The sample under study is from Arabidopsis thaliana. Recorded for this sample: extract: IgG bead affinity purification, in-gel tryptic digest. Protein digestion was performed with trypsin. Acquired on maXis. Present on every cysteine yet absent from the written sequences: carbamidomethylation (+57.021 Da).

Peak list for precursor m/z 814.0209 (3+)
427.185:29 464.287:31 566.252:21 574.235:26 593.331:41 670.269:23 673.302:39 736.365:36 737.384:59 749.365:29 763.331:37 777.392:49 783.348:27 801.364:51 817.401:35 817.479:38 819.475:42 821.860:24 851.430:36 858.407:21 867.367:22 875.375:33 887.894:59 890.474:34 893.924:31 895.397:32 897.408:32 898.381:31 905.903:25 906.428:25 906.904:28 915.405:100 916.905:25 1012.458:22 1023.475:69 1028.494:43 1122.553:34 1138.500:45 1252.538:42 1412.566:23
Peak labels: {"b8": 915.405, "y10": 1023.475, "y7": 737.384, "b7": 801.364, "y11": 1138.500, "b9": 1028.494, "y12": 1252.538, "y5": 593.331, "b6": 673.302, "y14(2+)": 763.331, "y8": 851.430, "y16-H2O(2+)": 875.375, "b8-NH3": 898.381, "y4": 464.287, "b4-H2O": 427.185, "b7-H2O": 783.348, "b5": 574.235, "y13": 1412.566}
Best match: LDESEVQNLCNDGDNGSEGFIK (prob. 0.99)
Mods: only the fixed ones
Molecular formula: C99H154N28O42S
Precursor mass error: -3.6 ppm
Share of listed intensity explained: 53%
Backbone bonds with an ion: 12 of 21
From protein: Kinetochore-associated protein KNL-2 homolog (KNL2, F4KCE9)
Residues: 243-264